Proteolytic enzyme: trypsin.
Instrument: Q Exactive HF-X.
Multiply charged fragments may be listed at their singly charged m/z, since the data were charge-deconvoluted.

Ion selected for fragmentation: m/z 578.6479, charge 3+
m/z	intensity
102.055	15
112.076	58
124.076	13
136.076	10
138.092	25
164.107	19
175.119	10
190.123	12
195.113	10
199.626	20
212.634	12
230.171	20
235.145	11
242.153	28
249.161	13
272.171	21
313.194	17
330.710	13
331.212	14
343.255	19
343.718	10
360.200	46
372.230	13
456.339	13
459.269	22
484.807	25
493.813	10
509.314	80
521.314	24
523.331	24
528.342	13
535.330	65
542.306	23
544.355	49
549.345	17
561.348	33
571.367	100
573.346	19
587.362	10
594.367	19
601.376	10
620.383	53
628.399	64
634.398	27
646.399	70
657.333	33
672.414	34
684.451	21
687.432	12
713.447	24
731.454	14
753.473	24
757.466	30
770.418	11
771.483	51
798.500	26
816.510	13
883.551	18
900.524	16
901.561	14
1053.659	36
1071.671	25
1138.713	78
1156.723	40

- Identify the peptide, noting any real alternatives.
  1. [TMT6plex]-LLDISELDM[Oxidation]VGAGR (very high)

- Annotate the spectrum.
  102.055	imm E
175.119	y1
230.171	cleaved tag
343.255	b1
360.200	y4
456.339	b2
459.269	y5
542.306	y6-64
571.367	b3
657.333	y7-64
684.451	b4
753.473	b5-18
770.418	y8-64
771.483	b5
900.524	b6

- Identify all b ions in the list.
  b1, b2, b3, b4, b5 and b6.

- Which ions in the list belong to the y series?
  y1, y4 and y5.

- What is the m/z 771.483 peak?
  The ion observed at m/z 771.483 is b5. It represents the first 5 residues (LLDIS), charge 1+.

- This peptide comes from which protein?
  Negative elongation factor A (NELFA, Q9H3P2), residues 256 to 269.